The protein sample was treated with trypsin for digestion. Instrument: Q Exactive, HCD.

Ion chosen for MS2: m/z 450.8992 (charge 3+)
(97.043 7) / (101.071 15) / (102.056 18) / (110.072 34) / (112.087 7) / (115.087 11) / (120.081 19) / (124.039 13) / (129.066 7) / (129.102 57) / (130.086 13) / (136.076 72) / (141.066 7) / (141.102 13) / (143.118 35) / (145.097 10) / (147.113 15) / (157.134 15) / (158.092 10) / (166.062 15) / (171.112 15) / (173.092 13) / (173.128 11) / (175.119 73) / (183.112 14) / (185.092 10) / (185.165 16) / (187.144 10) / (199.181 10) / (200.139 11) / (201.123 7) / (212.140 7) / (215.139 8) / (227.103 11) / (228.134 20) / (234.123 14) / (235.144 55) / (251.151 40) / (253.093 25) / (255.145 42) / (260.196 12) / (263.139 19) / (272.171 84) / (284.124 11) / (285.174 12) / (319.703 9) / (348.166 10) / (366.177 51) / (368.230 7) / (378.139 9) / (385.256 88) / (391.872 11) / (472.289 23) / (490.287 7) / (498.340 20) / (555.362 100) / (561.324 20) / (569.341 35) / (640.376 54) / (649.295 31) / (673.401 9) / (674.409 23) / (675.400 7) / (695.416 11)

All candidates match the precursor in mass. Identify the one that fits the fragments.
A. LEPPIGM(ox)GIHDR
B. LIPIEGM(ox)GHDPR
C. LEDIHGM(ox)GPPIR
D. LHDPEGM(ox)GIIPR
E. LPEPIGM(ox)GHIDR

Best fit: D
b and y ion matches: 1 for A, 2 for B, 2 for C, 8 for D and 1 for E.

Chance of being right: 99%
Annotation:
- 175.119: y1
- 272.171: y2
- 385.256: y3
- 498.340: y4
- 555.362: y5
- 251.151: b2
- 366.177: b3
- 649.295: b6
- 158.092: y1-NH3
- 255.145: y2-NH3
- 368.230: y3-NH3
- 695.416: y7-CH4SO
- 348.166: b3-H2O
- 143.118: internal GI-CO
- 171.112: internal GI
- 227.103: internal PE
- 253.093: internal HD
- 284.124: internal PEG
- 102.056: imm(E)
- 110.072: imm(H)
- 112.087: imm(R-NH3)